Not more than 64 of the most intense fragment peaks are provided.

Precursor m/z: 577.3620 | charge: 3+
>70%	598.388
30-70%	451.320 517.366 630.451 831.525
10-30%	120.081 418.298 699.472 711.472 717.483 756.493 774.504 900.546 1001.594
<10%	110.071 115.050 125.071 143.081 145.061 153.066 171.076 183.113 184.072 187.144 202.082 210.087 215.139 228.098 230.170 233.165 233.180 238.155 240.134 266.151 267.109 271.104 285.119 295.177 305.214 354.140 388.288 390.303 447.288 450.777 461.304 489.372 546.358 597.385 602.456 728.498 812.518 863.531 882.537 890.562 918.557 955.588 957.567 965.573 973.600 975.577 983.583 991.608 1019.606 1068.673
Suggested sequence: [TMTpro]-IVLSGGSTLFK[TMTpro]
Reliability: 99%
Modifications: a TMTpro tag on the N-terminus and a TMTpro tag on K11; Chemical formula: C68[13C]14H138N14[15N]4O21; Calculated monoisotopic mass: 1729.0635 Da; Mass error: +0.4 ppm
Peak annotations:
mz,ion
115.050,internal-GG
120.081,F immonium
145.061,internal-SG
184.072,internal-SGG-H2O
187.144,internal-TL-CO
202.082,internal-SGG
215.139,internal-TL
305.214,intact tag
390.303,a1+
418.298,b1+
451.320,y1+
489.372,a2+
517.366,b2+
598.388,y2+
602.456,a3+
630.451,b3+
699.472,b4-H2O+
711.472,y3+
717.483,b4+
756.493,b5-H2O+
774.504,b5+
812.518,y4+
831.525,b6+
890.562,a7+
900.546,b7-H2O+
918.557,b7+
991.608,a8+
1001.594,b8-H2O+
1019.606,b8+

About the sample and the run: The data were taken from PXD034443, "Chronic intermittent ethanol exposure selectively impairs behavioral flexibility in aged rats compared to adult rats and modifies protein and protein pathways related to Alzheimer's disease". Species: Rattus norvegicus. The digestion used trypsin. These spectra were measured on Q Exactive HF.